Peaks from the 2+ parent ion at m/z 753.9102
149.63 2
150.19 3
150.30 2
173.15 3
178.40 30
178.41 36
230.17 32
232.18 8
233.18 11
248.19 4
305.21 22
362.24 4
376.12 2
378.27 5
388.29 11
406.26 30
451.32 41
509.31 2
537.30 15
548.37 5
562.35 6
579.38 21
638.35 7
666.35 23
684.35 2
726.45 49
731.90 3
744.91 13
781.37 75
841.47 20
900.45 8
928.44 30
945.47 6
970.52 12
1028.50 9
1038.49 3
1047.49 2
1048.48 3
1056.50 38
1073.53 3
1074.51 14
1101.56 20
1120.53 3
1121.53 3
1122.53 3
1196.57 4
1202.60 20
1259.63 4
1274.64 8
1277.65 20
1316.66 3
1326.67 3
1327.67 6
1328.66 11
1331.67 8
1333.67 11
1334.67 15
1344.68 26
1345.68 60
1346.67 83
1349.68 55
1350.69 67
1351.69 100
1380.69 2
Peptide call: (tmtpro)-TMEDFQK(tmtpro)
Chance of being right: 99%
Modified residues: a TMTpro tag on the N-terminus and a TMTpro tag on K7; Calculated monoisotopic mass: 1505.8045 Da; Mass error: +0.9 ppm; Neutral mass: 1505.806 Da; Peptide ends: one end was not made by the enzyme; Order not fixed by the main ion series: none
Annotated peaks: 451.32 is y1, 579.38 is y2, 726.45 is y3, 841.47 is y4, 970.52 is y5, 1101.56 is y6, 406.26 is b1, 537.30 is b2, 666.35 is b3, 781.37 is b4, 928.44 is b5, 1056.50 is b6, 562.35 is y2-NH3, 1038.49 is b6-H2O, 378.27 is a1, 509.31 is a2, 638.35 is a3, 900.45 is a5, 1028.50 is a6, 744.91 is precursor-H2O^2, 376.12 is MED internal, 305.21 is cleaved tag

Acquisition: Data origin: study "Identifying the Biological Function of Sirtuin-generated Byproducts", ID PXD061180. Organism of origin: Homo sapiens. Recorded for this sample: strain: HCT116; material: cell lysate; extract: soluble fraction after 48-58 °C heat gradient; multiplexed treatments: water control, O-acetyl-ADP-ribose, ADP-ribose, nicotinamide, NAD, AMP (1 mM each). The protease used was trypsin. The fragmentation method was HCD, and the measurements were made on Orbitrap Fusion Lumos.